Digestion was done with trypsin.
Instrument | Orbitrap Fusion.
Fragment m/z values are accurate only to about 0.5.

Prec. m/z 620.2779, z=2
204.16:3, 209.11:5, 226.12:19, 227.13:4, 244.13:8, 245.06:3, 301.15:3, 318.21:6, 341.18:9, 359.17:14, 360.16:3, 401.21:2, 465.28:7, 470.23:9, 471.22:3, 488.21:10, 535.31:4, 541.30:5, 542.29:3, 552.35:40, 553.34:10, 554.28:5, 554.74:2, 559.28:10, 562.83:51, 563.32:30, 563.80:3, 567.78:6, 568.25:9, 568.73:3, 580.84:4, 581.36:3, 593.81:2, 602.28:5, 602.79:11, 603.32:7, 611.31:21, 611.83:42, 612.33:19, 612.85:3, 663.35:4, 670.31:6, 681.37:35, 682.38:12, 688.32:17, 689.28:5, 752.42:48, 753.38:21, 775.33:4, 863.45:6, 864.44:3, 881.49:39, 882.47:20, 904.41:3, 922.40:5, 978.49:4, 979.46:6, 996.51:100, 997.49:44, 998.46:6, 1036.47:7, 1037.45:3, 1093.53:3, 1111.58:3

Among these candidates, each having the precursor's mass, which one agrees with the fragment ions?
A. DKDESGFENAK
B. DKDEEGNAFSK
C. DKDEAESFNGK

DKDEAESFNGK (C). b and y ions matched: 8 for A, 8 for B and 19 for C.

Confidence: 99%
Matched peaks:
y2	204.16
b2-H2O	226.12
b2	244.13
y3-NH3	301.15
y3	318.21
b3-H2O	341.18
b3	359.17
b3 13C	360.16
y4	465.28
b4-H2O	470.23
b4	488.21
y5-NH3	535.31
b5-H2O	541.30
y5	552.35
y5 13C	553.34
b5	559.28
y10(2+)	562.83
parent-H2O(2+)	611.31
y6-H2O	663.35
b6-H2O	670.31
y6	681.37
y6 13C	682.38
b6	688.32
b6 13C	689.28
y7	752.42
y7 13C	753.38
b7	775.33
y8-H2O	863.45
y8	881.49
y8 13C	882.47
b8-H2O	904.41
b8	922.40
y9-H2O	978.49
y9-NH3	979.46
y9	996.51
y9 13C	997.49
b9	1036.47
b9 13C	1037.45
b10	1093.53